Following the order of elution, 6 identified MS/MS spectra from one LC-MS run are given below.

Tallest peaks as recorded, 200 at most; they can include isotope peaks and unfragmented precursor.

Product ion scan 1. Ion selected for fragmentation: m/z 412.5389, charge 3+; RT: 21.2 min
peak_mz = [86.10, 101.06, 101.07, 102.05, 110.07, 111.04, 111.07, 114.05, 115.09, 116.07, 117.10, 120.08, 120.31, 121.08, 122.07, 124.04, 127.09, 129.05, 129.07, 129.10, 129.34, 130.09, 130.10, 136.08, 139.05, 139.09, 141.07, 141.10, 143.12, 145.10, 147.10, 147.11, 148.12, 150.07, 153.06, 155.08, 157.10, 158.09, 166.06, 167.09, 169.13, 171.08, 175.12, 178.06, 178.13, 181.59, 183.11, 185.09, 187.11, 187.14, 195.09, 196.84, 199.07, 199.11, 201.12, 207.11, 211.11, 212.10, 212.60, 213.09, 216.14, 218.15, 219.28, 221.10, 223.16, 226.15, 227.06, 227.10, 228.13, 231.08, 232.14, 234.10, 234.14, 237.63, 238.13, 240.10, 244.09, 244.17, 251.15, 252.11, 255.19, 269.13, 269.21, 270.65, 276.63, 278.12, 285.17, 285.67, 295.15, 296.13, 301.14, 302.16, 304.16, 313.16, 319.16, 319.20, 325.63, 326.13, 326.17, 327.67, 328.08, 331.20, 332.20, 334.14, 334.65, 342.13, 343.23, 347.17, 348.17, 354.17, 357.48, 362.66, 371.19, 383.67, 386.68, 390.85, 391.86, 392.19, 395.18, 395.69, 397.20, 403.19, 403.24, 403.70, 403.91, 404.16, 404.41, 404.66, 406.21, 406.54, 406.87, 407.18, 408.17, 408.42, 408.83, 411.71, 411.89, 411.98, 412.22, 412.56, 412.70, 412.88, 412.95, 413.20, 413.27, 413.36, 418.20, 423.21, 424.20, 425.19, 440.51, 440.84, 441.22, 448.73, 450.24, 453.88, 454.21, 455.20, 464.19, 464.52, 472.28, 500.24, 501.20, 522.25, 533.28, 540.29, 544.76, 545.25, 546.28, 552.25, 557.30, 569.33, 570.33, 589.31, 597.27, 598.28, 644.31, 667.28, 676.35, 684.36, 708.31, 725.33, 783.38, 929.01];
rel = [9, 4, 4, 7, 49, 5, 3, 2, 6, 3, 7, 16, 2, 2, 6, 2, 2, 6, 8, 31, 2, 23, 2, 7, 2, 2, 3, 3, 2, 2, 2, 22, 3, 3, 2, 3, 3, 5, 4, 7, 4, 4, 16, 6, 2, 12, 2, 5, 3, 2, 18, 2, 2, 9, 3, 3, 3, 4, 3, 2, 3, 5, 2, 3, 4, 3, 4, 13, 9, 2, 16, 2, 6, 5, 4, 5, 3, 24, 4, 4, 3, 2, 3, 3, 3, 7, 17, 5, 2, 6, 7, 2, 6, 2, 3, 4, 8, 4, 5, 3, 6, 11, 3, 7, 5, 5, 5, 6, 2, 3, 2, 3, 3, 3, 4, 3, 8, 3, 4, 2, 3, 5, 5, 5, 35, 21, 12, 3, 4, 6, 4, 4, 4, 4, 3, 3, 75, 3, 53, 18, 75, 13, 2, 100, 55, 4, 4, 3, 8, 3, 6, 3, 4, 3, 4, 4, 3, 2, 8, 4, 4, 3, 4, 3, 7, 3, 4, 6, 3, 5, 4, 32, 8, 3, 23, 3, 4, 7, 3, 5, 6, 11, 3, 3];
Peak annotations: y1 = 147.11, y2 = 244.17, y3 = 343.23, y4 = 472.28, y5 = 569.33, y5 2+ = 285.17, y6 = 684.36, b2 = 195.09, b3 = 296.13, b4 = 424.20, b4 2+ = 212.60, b5 = 552.25, b5 2+ = 276.63, b6 = 667.28, b6 2+ = 334.14, b10 2+ = 545.25, y1-H2O = 129.10, y1-NH3 = 130.09, y2-H2O = 226.15, b3-H2O = 278.12, b6-NH3 2+ = 325.63, a2 = 167.09, precursor-NH3 3+ = 406.87, internal-PEV = 326.17, internal-DPE = 342.13, Q immonium = 101.07, E immonium = 102.05, H immonium = 110.07, H immonium 13C = 111.07, y1-H2O 13C = 130.10, y1 13C = 148.12, y5 2+ 13C = 285.67, b6-NH3 2+ 13C = 326.13, b6 2+ 13C = 334.65, y5 13C = 570.33
Best candidate: GHTQQDPEVPK
How sure: confident, 99%
Mods: none; Cleavages seen: 9 of 10; Organism: Homo sapiens; Precursor neutral mass: 1234.595 Da

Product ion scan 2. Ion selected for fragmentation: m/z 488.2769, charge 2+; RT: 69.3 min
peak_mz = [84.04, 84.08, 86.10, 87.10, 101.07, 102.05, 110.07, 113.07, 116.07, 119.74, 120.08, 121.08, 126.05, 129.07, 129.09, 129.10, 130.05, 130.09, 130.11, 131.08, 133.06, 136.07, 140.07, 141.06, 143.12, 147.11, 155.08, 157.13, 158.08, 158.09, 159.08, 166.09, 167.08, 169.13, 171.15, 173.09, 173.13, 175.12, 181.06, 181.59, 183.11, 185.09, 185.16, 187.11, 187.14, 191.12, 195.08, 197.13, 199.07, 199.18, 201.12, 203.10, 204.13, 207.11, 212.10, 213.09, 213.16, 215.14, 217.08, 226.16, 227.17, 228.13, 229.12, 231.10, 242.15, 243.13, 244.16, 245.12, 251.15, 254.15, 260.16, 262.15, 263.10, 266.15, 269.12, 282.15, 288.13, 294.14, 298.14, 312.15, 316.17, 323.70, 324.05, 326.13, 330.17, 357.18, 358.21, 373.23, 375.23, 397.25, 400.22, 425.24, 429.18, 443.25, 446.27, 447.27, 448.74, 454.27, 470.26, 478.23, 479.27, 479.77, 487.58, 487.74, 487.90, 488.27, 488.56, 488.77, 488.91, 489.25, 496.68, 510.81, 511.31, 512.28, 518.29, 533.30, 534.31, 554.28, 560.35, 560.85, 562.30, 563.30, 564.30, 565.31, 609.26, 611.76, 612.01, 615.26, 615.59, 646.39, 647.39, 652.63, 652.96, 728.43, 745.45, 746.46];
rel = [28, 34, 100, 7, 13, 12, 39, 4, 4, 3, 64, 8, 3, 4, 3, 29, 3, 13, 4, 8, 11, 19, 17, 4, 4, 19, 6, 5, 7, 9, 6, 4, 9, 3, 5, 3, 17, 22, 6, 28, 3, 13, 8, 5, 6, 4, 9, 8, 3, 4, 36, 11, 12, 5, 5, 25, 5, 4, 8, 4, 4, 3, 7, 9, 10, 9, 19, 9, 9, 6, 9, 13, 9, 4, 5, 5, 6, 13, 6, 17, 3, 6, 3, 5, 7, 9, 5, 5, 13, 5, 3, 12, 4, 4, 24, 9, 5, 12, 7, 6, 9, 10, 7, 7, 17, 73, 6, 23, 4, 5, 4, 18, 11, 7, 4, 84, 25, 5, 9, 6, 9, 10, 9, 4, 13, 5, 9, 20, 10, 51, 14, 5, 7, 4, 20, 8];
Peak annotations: y1 = 175.12, y2 = 262.15, y3 = 375.23, y4 = 446.27, y5 = 533.30, y6 = 646.39, y6 2+ = 323.70, y7 = 745.45, y7 2+ = 373.23, b2 = 231.10, b3 = 330.17, b4 = 443.25, y1-NH3 = 158.09, y2-NH3 = 245.12, y3-NH3 = 358.21, y7-NH3 = 728.43, b2-H2O = 213.09, b3-H2O = 312.15, b4-H2O = 425.24, b5-H2O = 512.28, a1 = 102.05, a2 = 203.10, precursor-H2O 2+ = 479.27, precursor 2+ = 488.27, E-H2O immonium = 84.04, L/I immonium = 86.10, L/I immonium 13C = 87.10, y4 13C = 447.27, precursor-H2O 2+ 13C = 479.77, precursor 2+ 13C = 488.77, y5 13C = 534.31, y6 13C = 647.39, y7 13C = 746.46
Best candidate: ETVLSALSR
How sure: confident, 99%
Mods: none; Cleavages seen: 7 of 8; Organism: Homo sapiens; Precursor neutral mass: 974.539 Da

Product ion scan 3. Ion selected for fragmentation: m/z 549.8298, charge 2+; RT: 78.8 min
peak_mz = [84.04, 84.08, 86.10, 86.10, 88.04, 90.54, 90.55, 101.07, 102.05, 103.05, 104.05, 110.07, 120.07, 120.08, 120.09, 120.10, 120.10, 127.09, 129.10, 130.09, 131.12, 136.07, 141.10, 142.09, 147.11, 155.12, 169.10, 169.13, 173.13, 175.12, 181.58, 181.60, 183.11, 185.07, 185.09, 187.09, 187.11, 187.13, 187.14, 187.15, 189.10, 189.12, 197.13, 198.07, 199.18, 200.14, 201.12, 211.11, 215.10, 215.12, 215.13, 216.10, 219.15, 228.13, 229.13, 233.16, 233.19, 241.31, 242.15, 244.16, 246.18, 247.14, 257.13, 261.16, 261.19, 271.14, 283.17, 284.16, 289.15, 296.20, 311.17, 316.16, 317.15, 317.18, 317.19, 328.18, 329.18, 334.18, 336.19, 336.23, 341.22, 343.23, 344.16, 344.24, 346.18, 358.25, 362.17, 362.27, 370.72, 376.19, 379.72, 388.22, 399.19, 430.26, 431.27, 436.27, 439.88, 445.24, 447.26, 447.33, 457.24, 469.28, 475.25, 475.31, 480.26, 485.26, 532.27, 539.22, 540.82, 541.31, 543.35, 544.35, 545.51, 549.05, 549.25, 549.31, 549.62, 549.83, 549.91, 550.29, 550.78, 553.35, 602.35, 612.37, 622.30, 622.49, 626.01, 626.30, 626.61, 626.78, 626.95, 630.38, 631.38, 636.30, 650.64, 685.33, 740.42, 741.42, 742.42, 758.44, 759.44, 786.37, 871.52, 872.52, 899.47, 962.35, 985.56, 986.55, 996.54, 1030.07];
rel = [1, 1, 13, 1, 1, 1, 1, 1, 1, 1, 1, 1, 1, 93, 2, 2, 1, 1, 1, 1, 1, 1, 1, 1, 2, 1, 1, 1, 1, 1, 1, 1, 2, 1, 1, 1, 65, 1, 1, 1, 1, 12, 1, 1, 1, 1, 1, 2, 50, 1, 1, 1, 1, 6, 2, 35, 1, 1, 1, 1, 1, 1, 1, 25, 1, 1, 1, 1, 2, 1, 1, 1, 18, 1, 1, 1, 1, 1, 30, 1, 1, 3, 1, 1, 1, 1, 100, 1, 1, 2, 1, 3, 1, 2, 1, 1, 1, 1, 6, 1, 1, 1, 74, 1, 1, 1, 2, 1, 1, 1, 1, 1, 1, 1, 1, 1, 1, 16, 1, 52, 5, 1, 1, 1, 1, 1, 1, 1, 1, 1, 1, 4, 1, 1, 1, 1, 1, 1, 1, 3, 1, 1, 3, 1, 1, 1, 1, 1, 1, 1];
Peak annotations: y1 = 147.11, y2 = 246.18, y3 = 343.23, y4 = 430.26, y5 = 543.35, y6 = 630.38, y7 = 758.44, y7 2+ = 379.72, y8 = 871.52, y8 2+ = 436.27, y9 = 985.56, b2 = 228.13, b3 = 341.22, b4 = 469.28, y1-H2O = 129.10, y1-NH3 = 130.09, y6-H2O = 612.37, y7-H2O = 740.42, y7-NH3 = 741.42, y7-H2O 2+ = 370.72, b2-NH3 = 211.11, a2 = 200.14, precursor-H2O 2+ = 540.82, precursor-NH3 2+ = 541.31, precursor 2+ = 549.83, Q-NH3 immonium = 84.04, K-NH3 immonium = 84.08, L/I immonium = 86.10, Q immonium = 101.07, b2 13C = 229.13, y3 13C = 344.24, y4 13C = 431.27, y5 13C = 544.35, y6 13C = 631.38, y7-NH3 13C = 742.42, y7 13C = 759.44, y8 13C = 872.52
Best candidate: LNIQSLSPVK
How sure: probable, 90%
Mods: none; Cleavages seen: 9 of 9; Organism: Homo sapiens; Precursor neutral mass: 1097.645 Da

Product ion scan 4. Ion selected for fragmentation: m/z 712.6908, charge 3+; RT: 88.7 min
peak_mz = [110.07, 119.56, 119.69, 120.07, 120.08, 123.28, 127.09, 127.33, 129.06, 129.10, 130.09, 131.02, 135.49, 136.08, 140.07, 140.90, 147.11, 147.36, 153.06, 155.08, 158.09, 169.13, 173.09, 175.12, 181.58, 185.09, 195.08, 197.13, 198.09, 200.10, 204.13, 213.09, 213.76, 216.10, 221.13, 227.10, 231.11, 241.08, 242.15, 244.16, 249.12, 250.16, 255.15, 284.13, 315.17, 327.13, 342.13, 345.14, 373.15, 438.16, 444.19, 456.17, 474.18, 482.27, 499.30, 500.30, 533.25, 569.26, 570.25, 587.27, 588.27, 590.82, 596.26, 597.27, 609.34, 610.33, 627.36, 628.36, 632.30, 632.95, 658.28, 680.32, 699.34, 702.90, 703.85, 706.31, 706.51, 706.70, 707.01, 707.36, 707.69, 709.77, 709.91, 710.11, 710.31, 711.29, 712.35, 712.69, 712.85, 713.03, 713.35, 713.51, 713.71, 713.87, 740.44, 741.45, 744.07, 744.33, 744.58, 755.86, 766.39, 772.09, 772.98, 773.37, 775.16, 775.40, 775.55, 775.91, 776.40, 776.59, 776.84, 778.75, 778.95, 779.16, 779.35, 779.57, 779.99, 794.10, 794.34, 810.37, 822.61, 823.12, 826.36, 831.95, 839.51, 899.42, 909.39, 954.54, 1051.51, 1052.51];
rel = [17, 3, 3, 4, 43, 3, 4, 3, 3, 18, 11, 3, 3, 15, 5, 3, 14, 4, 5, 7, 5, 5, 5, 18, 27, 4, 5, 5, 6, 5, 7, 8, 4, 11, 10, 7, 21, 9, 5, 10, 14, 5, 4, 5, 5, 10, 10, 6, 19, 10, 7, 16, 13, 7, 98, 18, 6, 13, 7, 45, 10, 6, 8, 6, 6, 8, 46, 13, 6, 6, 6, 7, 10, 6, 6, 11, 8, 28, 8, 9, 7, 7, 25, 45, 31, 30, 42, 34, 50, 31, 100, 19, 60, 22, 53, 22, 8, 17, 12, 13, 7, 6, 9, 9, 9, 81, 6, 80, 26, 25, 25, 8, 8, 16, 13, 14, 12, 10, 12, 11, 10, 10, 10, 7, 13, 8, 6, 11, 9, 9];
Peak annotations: y1 = 175.12, y4 = 499.30, y4 2+ = 250.16, y5 = 627.36, y6 = 740.44, y7 = 839.51, y8 = 954.54, y10 2+ = 590.82, y15 2+ = 775.40, y16 2+ = 831.95, b4 = 474.18, b5 = 587.27, b9 = 899.42, y1-NH3 = 158.09, y4-NH3 = 482.27, y5-NH3 = 610.33, y15-H2O 2+ = 766.39, b2-H2O = 241.08, b4-H2O = 456.17, b5-H2O = 569.26, b5-NH3 = 570.25, precursor-H2O 3+ = 706.70, precursor-NH3 3+ = 707.01, precursor 3+ = 712.69, internal-GTG-H2O = 198.09, internal-GTG = 216.10, internal-GPE = 284.13, internal-ESQ-H2O = 327.13, internal-PED = 342.13, internal-ESQ = 345.14, y4 13C = 500.30, b5 13C = 588.27, y5 13C = 628.36, precursor 3+ 13C = 713.03, y6 13C = 741.45, y15 2+ 13C = 775.91
Best candidate: EESQLPGTGGPEDVLQPVQR
How sure: confident, 99%
Mods: none; Cleavages seen: 10 of 19; Organism: Homo sapiens; Precursor neutral mass: 2135.051 Da

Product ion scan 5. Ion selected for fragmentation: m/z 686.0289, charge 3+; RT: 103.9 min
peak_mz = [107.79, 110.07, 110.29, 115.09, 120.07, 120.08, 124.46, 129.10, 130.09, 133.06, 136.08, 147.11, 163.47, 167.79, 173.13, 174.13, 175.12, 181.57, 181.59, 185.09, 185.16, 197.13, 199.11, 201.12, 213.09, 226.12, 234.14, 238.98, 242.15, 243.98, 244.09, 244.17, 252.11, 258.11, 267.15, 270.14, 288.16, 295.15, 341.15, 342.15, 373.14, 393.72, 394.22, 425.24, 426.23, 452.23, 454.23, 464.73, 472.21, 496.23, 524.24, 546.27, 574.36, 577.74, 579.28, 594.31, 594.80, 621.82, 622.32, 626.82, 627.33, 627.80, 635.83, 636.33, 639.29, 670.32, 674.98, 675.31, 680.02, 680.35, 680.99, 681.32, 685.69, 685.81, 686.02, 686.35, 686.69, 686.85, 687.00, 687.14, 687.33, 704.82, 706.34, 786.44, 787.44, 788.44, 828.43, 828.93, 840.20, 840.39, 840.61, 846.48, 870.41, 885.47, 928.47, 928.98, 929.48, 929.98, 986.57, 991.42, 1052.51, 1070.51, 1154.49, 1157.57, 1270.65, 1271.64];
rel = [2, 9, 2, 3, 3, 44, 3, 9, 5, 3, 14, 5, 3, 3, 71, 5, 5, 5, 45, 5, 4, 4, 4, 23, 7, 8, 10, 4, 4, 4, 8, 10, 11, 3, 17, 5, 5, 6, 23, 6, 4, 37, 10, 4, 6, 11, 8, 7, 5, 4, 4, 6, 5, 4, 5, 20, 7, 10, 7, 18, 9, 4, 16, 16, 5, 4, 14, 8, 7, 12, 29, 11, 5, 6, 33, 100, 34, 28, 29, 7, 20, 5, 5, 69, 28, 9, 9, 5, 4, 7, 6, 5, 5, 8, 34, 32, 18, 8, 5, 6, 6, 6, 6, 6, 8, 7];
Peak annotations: y1 = 147.11, y2 = 234.14, y5 = 574.36, y7 = 786.44, y7 2+ = 393.72, y9 = 986.57, y16 2+ = 828.43, y18 2+ = 928.47, b2 = 201.12, b3 = 288.16, b11 = 1070.51, b12 = 1157.57, b12 2+ = 579.28, b13 = 1270.65, b13 2+ = 635.83, y1-H2O = 129.10, y1-NH3 = 130.09, b3-H2O = 270.14, b11-H2O = 1052.51, b13-H2O 2+ = 626.82, a2 = 173.13, precursor-H2O 3+ = 680.02, precursor-NH3 3+ = 680.35, internal-PD-CO = 185.09, internal-PD = 213.09, internal-QL = 242.15, internal-DQ = 244.09, internal-GGH = 252.11, internal-PDQ = 341.15, internal-LPDQ = 454.23, H immonium = 110.07, F immonium = 120.08, a2 13C = 174.13, internal-PDQ 13C = 342.15, y7 2+ 13C = 394.22, b13 2+ 13C = 636.33, y7 13C = 787.44, y7 13C2 = 788.44, y16 2+ 13C = 828.93
Best candidate: SLSLGGHVGFDSLPDQLVSK
How sure: probable, 90%
Mods: none; Cleavages seen: 9 of 19; Organism: Homo sapiens; Precursor neutral mass: 2055.065 Da

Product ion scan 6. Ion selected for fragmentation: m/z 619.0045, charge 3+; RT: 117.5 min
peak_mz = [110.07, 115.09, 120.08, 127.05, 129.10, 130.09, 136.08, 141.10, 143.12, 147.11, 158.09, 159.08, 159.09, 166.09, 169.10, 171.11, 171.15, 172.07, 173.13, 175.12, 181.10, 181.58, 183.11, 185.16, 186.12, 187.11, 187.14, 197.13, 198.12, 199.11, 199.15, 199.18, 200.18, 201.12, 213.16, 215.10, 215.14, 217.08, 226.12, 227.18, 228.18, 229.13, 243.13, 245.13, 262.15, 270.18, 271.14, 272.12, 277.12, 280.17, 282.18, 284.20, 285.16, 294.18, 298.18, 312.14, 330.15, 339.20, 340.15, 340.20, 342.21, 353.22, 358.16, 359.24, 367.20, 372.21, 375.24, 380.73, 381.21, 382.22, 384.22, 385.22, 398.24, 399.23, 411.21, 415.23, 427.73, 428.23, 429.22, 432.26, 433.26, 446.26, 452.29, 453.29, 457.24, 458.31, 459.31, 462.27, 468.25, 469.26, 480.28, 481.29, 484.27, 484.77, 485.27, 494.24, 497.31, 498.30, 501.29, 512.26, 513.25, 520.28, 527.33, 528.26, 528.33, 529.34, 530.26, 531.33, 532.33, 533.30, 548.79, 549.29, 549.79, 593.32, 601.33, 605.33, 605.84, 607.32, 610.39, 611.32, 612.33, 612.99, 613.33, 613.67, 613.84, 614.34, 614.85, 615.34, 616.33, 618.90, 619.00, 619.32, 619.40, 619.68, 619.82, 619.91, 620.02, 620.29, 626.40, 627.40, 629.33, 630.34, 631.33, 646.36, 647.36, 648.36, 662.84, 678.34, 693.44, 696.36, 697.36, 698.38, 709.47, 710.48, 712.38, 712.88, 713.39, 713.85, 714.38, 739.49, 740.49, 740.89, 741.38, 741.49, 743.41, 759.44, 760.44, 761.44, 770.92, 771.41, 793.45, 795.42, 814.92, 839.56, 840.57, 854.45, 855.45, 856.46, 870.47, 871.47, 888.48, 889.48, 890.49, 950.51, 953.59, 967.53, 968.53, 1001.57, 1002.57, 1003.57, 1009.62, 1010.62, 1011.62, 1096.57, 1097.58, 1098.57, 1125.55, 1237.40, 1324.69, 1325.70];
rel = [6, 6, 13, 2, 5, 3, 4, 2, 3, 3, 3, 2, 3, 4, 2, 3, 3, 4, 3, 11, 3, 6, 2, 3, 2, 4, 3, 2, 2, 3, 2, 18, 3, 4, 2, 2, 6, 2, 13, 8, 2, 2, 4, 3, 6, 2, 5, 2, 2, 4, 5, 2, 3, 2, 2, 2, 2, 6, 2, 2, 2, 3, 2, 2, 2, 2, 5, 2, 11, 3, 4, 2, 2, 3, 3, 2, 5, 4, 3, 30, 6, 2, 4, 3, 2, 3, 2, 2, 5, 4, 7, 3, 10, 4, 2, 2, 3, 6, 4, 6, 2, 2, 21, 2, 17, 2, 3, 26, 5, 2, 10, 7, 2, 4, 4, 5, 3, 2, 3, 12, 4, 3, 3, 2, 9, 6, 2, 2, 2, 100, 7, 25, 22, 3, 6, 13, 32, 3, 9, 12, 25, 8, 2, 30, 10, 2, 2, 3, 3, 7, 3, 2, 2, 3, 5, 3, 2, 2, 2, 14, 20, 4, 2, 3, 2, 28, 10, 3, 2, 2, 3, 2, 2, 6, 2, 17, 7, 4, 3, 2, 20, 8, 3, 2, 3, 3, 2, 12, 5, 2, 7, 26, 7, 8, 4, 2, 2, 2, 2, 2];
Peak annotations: y1 = 175.12, y2 = 262.15, y3 = 375.24, y4 = 432.26, y5 = 531.33, y6 = 646.36, y7 = 759.44, y8 = 888.48, y9 = 1001.57, y9 2+ = 501.29, y11 2+ = 613.84, b3 = 330.15, b4 = 429.22, b5 = 530.26, b6 = 629.33, b8 = 854.45, b9 = 967.53, b10 = 1096.57, b12 = 1324.69, y1-NH3 = 158.09, y2-NH3 = 245.13, y4-NH3 = 415.23, y8-H2O = 870.47, y11-NH3 2+ = 605.33, b3-H2O = 312.14, b4-H2O = 411.21, b5-H2O = 512.26, b6-H2O = 611.32, b9-NH3 = 950.51, precursor 3+ = 619.00, internal-GL-CO = 143.12, internal-GL = 171.11, internal-TV-CO = 173.13, internal-PT-H2O = 181.10, internal-TV-H2O = 183.11, internal-DV-CO = 187.11, internal-VP = 197.13, internal-PQ-CO = 198.12, internal-PT = 199.11, internal-TV = 201.12, internal-DV = 215.10, internal-LE-CO = 215.14, internal-PQ = 226.12, internal-LE = 243.13, internal-VGL = 270.18, internal-DVG = 272.12, internal-PTV-H2O = 280.17, internal-PTV = 298.18, internal-PQL = 339.20, internal-ELD-H2O = 340.15, internal-ELD = 358.16, internal-PQLE = 468.25, internal-PQLELD = 696.36, internal-PQL 13C = 340.20, y4 13C = 433.26, b5-H2O 13C = 513.25, y5 13C = 532.33, y11-NH3 2+ 13C = 605.84, b6-H2O 13C = 612.33, b6-H2O 13C2 = 613.33, y11 2+ 13C = 614.34, y11 2+ 13C2 = 614.85, b6 13C = 630.34, y6 13C = 647.36, y6 13C2 = 648.36, internal-PQLELD 13C = 697.36, y7 13C = 760.44, y7 13C2 = 761.44, b8 13C = 855.45, b8 13C2 = 856.46, y8-H2O 13C = 871.47, y8 13C = 889.48, y8 13C2 = 890.49, b9 13C = 968.53, y9 13C = 1002.57, y9 13C2 = 1003.57, b10 13C = 1097.58, b12 13C = 1325.70
Best candidate: MPTVTVPQLELDVGLSR
How sure: probable, 85%
Other candidates: PMTVTVPQLELDVGLSR (unlikely, 15%)
Mods: none; Cleavages seen: 13 of 16; Organism: Homo sapiens; Precursor neutral mass: 1853.992 Da

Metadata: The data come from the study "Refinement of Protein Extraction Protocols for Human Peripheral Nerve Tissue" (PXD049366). This sample is of Homo sapiens origin. Recorded for this sample: material: sural nerve tissue, fresh frozen; extract: RIPA buffer then 8 M urea, Bullet Blender; dose: 10000 µg tissue. Peptides were produced with trypsin as the protease. Instrument: Orbitrap Eclipse; fragmentation: HCD.